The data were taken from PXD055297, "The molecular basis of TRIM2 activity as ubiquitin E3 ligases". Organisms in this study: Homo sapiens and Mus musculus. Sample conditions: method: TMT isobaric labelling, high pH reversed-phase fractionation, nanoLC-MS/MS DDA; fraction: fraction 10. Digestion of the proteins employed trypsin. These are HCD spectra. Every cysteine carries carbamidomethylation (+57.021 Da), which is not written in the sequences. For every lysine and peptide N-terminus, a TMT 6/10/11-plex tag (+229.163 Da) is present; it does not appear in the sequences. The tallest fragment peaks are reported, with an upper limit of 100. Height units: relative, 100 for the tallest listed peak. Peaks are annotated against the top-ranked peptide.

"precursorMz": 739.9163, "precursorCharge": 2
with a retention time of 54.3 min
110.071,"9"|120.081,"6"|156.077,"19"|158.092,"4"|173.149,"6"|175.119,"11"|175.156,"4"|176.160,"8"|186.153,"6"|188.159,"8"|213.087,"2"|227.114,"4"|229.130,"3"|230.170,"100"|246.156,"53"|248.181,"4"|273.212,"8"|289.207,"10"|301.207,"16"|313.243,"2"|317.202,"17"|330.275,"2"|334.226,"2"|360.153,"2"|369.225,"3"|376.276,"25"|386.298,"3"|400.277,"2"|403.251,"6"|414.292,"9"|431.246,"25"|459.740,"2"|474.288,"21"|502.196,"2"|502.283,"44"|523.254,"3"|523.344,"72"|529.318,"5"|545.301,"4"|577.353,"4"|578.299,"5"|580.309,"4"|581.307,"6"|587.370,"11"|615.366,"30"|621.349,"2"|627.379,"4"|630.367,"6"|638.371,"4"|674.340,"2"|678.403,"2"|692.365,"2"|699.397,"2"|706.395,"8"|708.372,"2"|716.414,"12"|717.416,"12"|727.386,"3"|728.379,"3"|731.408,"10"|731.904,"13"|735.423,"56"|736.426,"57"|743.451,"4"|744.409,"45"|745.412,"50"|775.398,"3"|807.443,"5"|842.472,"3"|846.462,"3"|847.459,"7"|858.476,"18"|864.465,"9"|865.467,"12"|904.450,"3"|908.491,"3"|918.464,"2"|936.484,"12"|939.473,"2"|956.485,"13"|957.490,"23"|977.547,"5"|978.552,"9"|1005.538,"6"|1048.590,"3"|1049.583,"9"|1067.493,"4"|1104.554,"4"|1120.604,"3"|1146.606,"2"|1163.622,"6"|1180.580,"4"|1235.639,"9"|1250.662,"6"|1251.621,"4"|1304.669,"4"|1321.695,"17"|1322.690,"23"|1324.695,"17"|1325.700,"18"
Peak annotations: Imm-F = 120.081; whole tag = 230.170; a1+ = 289.207; b1+ = 317.202; PDF internal = 360.153; y1+ = 376.276; a2+ = 403.251; b2+ = 431.246; a3+ = 474.288; b3+ = 502.283; y2+ = 523.344; a4+ = 587.370; b4+ = 615.366; y3-NH3+ = 621.349; y3+ = 638.371; a5+ = 716.414; y4-H2O+ = 717.416; b5-NH3+ = 727.386; parent-NH3++ = 731.408; parent-NH3++ iso1 = 731.904; y4+ = 735.423; b5+ = 744.409; y5-H2O+ = 846.462; y5+ = 864.465; b7+ = 956.485; y6+ = 977.547; y7+ = 1048.590
Likeliest peptide: SNALEPDFK
Reliability: secure
Also possible: none
Formula: C61[13C]8H109N13[15N]2O20
Precursor mass error: -0.1 ppm
Matched intensity: 48%
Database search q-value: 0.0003
Termini: one end was not made by the enzyme